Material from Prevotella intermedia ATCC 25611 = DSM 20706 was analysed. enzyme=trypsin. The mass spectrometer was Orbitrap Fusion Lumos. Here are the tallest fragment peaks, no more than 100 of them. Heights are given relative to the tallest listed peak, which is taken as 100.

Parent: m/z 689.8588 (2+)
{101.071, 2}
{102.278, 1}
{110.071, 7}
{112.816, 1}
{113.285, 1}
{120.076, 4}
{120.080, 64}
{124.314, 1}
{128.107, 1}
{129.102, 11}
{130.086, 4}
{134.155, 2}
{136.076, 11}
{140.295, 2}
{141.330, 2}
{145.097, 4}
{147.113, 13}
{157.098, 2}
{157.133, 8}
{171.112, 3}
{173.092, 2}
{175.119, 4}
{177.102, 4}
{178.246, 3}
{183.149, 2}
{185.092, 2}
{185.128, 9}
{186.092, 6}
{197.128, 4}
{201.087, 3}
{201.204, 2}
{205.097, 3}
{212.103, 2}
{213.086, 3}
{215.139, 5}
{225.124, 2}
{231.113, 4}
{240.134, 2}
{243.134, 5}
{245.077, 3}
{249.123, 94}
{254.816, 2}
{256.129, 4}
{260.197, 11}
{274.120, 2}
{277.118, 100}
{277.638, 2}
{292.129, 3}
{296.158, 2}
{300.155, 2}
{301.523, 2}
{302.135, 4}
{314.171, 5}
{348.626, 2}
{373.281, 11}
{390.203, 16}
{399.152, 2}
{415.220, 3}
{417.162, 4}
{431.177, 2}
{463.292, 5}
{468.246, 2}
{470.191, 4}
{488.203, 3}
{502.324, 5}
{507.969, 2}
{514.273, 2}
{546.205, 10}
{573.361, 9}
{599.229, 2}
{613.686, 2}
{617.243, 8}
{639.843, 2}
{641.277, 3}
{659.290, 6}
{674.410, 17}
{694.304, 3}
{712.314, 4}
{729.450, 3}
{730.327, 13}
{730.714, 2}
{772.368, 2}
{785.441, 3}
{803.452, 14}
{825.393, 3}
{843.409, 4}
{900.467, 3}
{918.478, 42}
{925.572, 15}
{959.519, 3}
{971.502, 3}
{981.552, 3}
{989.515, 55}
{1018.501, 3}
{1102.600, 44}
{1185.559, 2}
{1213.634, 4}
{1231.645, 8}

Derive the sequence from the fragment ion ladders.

The neutral mass of the precursor (m/z 689.8588, 2+) is 1377.703 Da.

y ladder, starting at 19.018 for water plus a proton, read from the C-terminus:
y1 147.113: +128.095 = K
y2 260.197: +113.084 = L/I
y3 373.281: +113.084 = L/I
y4 502.324: +129.043 = E
y5 573.361: +71.037 = A
y6 674.410: +101.049 = T
y7 803.452: +129.042 = E
y8 918.478: +115.026 = D
y9 989.515: +71.037 = A
y10 1102.600: +113.085 = L/I
y11 1231.645: +129.045 = E
Step from the final y ion to the whole peptide (MH+): 147.07 = F

In the b series, reading runs from the N-terminus and begins at a proton (1.007):
b2 277.118: +276.111 = a mass that would fit E + F
b3 390.203: +113.085 = L/I

matched_peptide = FELADETAELLK; calculated_mass = 1377.703 Da. These steps cannot tell L from I.

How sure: 99%
Fragment matches: 120.080 F immonium, 129.102 y_1-18, 130.086 y_1-17, 145.097 int TA-28, 147.113 y_1, 157.133 int LA-28, 173.092 int TA, 185.128 int LA, 201.087 int AE, 215.139 int EL-28, 225.124 int EL-18, 243.134 int EL, 245.077 int DE, 249.123 a_2, 260.197 y_2, 277.118 b_2, 296.158 int ELA-18, 300.155 int LAD, 302.135 int ETA, 314.171 int ELA, 373.281 y_3, 390.203 b_3, 415.220 int TAEL, 417.162 int ADET, 431.177 int ETAE, 502.324 y_4, 573.361 y_5, 674.410 y_6, 785.441 y_7-18, 803.452 y_7, 900.467 y_8-18, 918.478 y_8, 971.502 y_9-18, 989.515 y_9, 1102.600 y_10, 1213.634 y_11-18, 1231.645 y_11